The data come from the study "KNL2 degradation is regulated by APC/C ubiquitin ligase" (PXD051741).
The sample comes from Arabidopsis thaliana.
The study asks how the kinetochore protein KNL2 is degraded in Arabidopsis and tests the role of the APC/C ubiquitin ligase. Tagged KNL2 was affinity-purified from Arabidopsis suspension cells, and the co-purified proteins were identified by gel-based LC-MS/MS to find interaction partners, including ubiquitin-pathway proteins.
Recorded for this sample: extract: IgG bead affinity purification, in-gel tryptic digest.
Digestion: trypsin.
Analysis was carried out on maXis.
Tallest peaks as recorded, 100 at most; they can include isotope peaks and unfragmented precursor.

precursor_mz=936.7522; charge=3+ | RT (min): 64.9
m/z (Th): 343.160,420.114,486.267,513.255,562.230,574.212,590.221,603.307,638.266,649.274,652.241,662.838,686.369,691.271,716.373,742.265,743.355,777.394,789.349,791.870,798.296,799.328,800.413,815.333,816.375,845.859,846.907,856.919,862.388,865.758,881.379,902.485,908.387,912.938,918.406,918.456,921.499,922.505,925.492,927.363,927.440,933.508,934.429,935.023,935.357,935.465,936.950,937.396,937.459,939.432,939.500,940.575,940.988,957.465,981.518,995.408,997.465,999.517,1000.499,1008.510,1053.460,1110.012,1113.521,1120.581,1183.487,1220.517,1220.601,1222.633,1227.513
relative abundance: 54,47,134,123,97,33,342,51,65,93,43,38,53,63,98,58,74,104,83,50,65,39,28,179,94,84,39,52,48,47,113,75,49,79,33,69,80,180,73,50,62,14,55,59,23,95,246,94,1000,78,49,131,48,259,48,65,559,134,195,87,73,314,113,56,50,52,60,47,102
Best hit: SC(+57.02)DNIPQPGEEPC(+57.02)PLDPWMVVPDR [probable]
Theoretical neutral mass: 2807.2353 Da
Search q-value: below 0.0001
Assignments:
- int DNI, 343.160
- y4, 486.267
- a5, 562.230
- b5, 590.221
- y11 2+, 662.838
- y6, 716.373
- b7-NH3, 798.296
- b7, 815.333
- y17 2+, 997.465
- y8, 999.517
- y19 2+, 1110.012